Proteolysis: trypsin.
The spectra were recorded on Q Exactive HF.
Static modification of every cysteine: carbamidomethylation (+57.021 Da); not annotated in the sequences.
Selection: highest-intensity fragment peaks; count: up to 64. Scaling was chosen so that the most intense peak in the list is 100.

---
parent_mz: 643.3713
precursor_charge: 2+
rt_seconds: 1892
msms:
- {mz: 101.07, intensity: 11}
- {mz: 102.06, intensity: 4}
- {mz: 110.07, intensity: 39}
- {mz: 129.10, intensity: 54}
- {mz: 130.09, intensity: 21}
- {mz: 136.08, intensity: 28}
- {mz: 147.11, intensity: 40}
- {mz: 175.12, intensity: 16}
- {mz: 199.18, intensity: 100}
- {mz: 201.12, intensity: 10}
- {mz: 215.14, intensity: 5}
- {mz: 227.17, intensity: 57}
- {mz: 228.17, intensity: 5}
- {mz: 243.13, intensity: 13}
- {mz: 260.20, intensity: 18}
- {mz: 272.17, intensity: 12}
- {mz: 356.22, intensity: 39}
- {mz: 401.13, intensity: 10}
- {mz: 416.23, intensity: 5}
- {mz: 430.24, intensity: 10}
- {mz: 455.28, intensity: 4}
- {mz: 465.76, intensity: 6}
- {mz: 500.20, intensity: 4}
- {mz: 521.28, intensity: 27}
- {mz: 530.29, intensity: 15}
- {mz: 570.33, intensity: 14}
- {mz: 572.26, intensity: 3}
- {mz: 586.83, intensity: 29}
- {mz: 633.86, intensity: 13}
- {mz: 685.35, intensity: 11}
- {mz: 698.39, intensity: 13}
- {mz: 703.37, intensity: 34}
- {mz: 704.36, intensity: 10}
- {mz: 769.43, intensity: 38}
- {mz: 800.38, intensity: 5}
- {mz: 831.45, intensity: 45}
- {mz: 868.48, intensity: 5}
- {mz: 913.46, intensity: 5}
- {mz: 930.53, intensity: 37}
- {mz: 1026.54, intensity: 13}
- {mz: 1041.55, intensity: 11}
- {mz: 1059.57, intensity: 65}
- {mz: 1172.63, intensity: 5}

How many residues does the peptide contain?
11 residues in total.

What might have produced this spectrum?
IIEVKDEAQIK
Certainty: 0.99
Close rivals: none in contention

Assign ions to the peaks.
- 101.07: immonium Q
- 102.06: immonium E
- 129.10: y_1-H2O+
- 130.09: y_1-NH3+
- 147.11: y_1+
- 199.18: a_2+
- 215.14: int(IE-CO)
- 227.17: b_2+
- 243.13: int(IE)
- 260.20: y_2+
- 356.22: b_3+
- 416.23: y_7++
- 455.28: b_4+
- 465.76: y_8++
- 521.28: y_9-H2O++
- 530.29: y_9++
- 586.83: y_10++
- 685.35: y_6-H2O+
- 703.37: y_6+
- 831.45: y_7+
- 930.53: y_8+
- 1026.54: b_9+
- 1041.55: y_9-H2O+
- 1059.57: y_9+